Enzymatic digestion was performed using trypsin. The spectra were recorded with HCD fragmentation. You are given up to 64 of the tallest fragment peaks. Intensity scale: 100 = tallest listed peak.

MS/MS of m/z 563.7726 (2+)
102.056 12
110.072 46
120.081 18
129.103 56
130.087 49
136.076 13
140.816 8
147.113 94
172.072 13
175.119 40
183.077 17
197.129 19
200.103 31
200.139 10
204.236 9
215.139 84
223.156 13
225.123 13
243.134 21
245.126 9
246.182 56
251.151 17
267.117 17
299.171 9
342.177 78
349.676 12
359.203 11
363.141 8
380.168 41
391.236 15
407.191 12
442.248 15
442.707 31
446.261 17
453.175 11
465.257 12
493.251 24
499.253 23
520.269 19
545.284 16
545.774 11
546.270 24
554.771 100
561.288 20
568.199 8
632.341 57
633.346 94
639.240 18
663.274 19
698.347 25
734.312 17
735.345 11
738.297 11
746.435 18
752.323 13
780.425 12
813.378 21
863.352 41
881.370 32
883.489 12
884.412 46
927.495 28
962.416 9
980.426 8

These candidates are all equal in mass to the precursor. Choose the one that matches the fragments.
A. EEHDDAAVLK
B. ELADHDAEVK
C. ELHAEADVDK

(B)
The matched b and y ions number 3 for A, 15 for B and 6 for C.

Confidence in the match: secure
What each peak is: {"y1": 147.113, "y2": 246.182, "y4": 446.261, "y5": 561.288, "y6": 698.347, "y6(2+)": 349.676, "y7": 813.378, "y7(2+)": 407.191, "y8": 884.412, "y8(2+)": 442.707, "y9(2+)": 499.253, "b2": 243.134, "b7": 752.323, "b8": 881.370, "b9": 980.426, "y1-18": 129.103, "y1-17": 130.087, "b2-18": 225.123, "b6-18": 663.274, "b7-18": 734.312, "b8-18": 863.352, "b9-18": 962.416, "a1": 102.056, "a2": 215.139, "prec-18(2+)": 554.771, "internal HDAE": 453.175, "imm. H": 110.072}